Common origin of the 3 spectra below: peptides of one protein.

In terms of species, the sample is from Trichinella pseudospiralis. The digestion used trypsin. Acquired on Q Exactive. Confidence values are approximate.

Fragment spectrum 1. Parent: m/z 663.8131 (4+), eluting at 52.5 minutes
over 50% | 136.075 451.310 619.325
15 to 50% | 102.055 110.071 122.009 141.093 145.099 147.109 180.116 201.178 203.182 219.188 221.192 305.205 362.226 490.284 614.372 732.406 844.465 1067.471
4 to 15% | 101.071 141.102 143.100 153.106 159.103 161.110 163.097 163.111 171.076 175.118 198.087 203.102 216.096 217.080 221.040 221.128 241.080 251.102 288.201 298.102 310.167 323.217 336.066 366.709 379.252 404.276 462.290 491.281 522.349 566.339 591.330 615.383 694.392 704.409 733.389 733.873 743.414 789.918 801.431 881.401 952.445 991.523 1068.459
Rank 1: [iTRAQ8plex]-GQELC[Methylthio]ADYSENTFTEYK[iTRAQ8plex]
Confidence in the match: almost certain
Fragment ions: immonium E (102.055), immonium Y (136.075), internal NT (216.096), internal SE (217.080), internal C[Methylthio]A (221.040), cleaved tag (305.205), b1 (362.226), y1 (451.310), a2 (462.290), b2 (490.284), a3 (591.330), y2 (614.372), b3 (619.325), a4 (704.409), b4 (732.406), y3 (743.414), y4 (844.465), b5 (881.401), b6 (952.445), y5 (991.523), b7 (1067.471)

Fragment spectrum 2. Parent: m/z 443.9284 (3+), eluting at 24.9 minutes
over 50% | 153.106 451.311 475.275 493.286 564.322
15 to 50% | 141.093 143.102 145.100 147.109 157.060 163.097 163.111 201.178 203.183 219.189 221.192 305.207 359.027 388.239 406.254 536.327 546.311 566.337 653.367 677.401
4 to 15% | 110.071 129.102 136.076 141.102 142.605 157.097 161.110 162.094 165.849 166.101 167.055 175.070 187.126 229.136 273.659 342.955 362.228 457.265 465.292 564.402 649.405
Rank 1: [iTRAQ8plex]-TSALSDK[iTRAQ8plex]
Confidence in the match: almost certain
Fragment ions: cleaved tag (305.207), b1 (406.254), y1 (451.311), a2 (465.292), b2-H2O (475.275), b2 (493.286), a3 (536.327), b3-H2O (546.311), b3 (564.322), y2 (566.337), a4 (649.405), y3 (653.367), b4 (677.401)

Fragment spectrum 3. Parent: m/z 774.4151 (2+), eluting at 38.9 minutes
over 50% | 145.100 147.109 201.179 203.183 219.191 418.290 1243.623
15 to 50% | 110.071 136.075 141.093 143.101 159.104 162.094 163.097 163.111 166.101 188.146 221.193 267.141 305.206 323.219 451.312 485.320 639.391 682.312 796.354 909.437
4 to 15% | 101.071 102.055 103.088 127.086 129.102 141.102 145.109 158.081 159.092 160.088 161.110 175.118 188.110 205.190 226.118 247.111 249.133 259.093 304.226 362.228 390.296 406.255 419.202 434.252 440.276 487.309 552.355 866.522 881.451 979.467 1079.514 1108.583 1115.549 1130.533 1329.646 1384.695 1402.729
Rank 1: [iTRAQ8plex]-LC[Methylthio]DNLSTK[iTRAQ8plex]
Confidence in the match: highly likely
Fragment ions: cleaved tag (305.206), a1 (390.296), b1 (418.290), y1 (451.312), y2 (552.355), y3 (639.391), b3 (682.312), b4 (796.354), y5 (866.522), b5 (909.437), b7-H2O (1079.514), y7 (1130.533)

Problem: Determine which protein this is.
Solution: Vitamin D-binding protein (GC, Q3MHN5, Bos taurus).

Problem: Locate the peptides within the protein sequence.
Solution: TSALSDK (88-94), LCDNLSTK (284-291), GQELCADYSENTFTEYK (402-418).

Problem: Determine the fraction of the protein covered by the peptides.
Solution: 32 of 474 residues; coverage 7%.